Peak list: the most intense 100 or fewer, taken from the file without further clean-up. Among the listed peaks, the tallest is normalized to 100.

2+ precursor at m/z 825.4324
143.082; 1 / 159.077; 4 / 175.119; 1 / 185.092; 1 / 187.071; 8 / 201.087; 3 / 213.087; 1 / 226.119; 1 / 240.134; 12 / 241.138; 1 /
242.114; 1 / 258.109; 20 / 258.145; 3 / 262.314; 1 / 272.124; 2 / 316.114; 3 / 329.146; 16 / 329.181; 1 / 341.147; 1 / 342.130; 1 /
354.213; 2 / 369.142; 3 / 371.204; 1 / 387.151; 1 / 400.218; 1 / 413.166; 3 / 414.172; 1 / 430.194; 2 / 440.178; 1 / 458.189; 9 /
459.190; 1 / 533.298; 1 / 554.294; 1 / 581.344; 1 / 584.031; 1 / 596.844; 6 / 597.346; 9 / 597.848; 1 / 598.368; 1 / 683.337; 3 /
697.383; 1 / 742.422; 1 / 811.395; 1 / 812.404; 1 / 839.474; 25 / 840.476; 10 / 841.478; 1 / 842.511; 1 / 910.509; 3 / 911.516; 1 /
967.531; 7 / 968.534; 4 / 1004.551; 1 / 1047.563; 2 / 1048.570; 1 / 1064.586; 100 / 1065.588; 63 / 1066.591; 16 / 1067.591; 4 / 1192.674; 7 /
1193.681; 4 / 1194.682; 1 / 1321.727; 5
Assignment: DAAAEKPGAPGSPLNVR, firm, 99%
Modified residues: none
Calculated mass: 1648.8533 Da
Precursor mass error: -1.8 ppm
Explained intensity: 95%
Protein: Myomesin-3 (Myom3, A2ABU4)
What each peak is: internal AA at 143.082 | a(2) at 159.077 | y(1) at 175.119 | internal SP at 185.092 | b(2) at 187.071 | internal AE at 201.087 | internal PGA at 226.119 | internal EK-H2O at 240.134 | internal EK-H2O isotope at 241.138 | internal PGS at 242.114 | b(3) at 258.109 | internal EK at 258.145 | internal AAE at 272.124 | b(4) at 329.146 | internal AEK at 329.181 | internal KPGA at 354.213 | y(3)-NH3 at 371.204 | internal AAEK at 400.218 | a(5) at 430.194 | b(5)-H2O at 440.178 | b(5) at 458.189 | b(5) isotope at 459.190 | y(5)-NH3 at 581.344 | y(12)^2 at 596.844 | y(12)^2 isotope at 597.346 | y(12)^2 2nd isotope at 597.848 | y(5) at 598.368 | b(7) at 683.337 | y(7) at 742.422 | b(9) at 811.395 | b(9) isotope at 812.404 | y(8) at 839.474 | y(8) isotope at 840.476 | y(8) 2nd isotope at 841.478 | y(9) at 910.509 | y(9) isotope at 911.516 | y(10) at 967.531 | y(10) isotope at 968.534 | y(11)-NH3 at 1047.563 | y(11)-NH3 isotope at 1048.570 | y(11) at 1064.586 | y(11) isotope at 1065.588 | y(11) 2nd isotope at 1066.591 | y(11) 3rd isotope at 1067.591 | y(12) at 1192.674 | y(12) isotope at 1193.681 | y(12) 2nd isotope at 1194.682 | y(13) at 1321.727

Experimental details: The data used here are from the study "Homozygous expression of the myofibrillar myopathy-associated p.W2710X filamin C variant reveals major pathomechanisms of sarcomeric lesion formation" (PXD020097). The sample material stems from Mus musculus. Recorded for this sample: material: soleus muscle fiber sarcoplasm, laser-microdissected; extract: tryptic digest. enzyme=trypsin. The experiment used Q Exactive as its mass spectrometer.